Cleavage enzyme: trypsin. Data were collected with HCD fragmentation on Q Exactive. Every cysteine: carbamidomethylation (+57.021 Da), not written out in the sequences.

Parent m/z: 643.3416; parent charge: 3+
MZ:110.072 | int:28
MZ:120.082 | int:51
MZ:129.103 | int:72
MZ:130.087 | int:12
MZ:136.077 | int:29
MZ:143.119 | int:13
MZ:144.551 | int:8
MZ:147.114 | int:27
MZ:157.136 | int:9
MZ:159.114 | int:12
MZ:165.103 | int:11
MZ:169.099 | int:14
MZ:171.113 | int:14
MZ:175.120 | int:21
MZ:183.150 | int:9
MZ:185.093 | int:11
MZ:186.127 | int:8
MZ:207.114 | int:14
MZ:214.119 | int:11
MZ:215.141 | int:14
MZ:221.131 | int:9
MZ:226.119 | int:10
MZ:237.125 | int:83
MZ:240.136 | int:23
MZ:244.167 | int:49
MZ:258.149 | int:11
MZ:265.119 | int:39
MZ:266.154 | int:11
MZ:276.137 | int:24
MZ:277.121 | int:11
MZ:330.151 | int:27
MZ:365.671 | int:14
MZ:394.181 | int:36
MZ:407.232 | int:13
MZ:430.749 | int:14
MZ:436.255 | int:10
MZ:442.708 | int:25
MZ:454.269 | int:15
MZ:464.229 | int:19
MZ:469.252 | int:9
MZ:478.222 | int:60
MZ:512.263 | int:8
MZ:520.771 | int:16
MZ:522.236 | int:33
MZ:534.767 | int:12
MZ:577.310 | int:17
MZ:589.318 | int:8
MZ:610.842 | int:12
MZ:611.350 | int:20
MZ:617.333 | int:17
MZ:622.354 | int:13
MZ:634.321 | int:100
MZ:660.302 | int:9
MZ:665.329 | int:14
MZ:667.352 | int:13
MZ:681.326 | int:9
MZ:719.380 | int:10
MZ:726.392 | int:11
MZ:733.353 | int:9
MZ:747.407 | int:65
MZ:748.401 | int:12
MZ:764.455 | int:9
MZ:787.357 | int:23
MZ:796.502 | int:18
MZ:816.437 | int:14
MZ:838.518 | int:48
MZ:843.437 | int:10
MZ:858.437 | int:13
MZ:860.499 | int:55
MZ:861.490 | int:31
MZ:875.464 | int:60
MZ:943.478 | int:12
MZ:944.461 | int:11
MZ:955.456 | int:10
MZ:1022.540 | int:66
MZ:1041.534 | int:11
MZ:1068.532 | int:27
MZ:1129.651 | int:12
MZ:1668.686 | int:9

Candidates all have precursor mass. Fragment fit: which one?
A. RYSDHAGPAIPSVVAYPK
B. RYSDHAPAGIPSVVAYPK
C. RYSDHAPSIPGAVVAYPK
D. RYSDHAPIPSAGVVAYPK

Choose A, RYSDHAGPAIPSVVAYPK.

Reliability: 99%
Matched peaks:
129.103,y1-H2O
478.222,b9^2+
860.499,y8
244.167,y2
394.181,b7^2+
522.236,b4
136.077,immonium Y
110.072,immonium H
1068.532,b10
330.151,b5^2+
147.114,y1
442.708,b8^2+
787.357,b7
617.333,internal-PSVVAY
454.269,internal-PSVVA
430.749,y8^2+
365.671,b6^2+
407.232,y3
130.087,y1-NH3
534.767,b10^2+
955.456,b9
226.119,internal-AGP